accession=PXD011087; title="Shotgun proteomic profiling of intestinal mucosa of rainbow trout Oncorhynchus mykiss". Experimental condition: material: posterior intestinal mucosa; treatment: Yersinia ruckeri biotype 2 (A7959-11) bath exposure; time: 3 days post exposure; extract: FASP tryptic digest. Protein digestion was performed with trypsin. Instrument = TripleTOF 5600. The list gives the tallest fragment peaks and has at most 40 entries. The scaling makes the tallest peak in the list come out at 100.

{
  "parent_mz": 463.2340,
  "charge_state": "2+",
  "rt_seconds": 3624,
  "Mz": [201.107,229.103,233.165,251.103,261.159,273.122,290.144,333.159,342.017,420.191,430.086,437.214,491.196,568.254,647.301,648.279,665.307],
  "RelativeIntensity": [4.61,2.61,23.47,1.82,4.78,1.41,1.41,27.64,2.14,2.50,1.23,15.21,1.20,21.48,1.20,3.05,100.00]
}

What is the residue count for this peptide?
It has 7 residues.

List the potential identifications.
- FLPMFDR (prob. 0.99)

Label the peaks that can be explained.
665.307  y5
333.159  y5++
233.165  a2
568.254  y4
437.214  y3
261.159  b2
648.279  y5-NH3
420.191  y3-NH3
273.122  y2-NH3
290.144  y2
491.196  PMFD internal
647.301  y5-H2O

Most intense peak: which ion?
What appears at m/z 665.307 is y5, namely the last 5 residues (PMFDR), charge 1+.

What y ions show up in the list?
y2, y3, y4 and y5.

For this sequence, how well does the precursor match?
The deviation from the calculated m/z of 463.2337 is +0.7 ppm.

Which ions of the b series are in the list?
b2.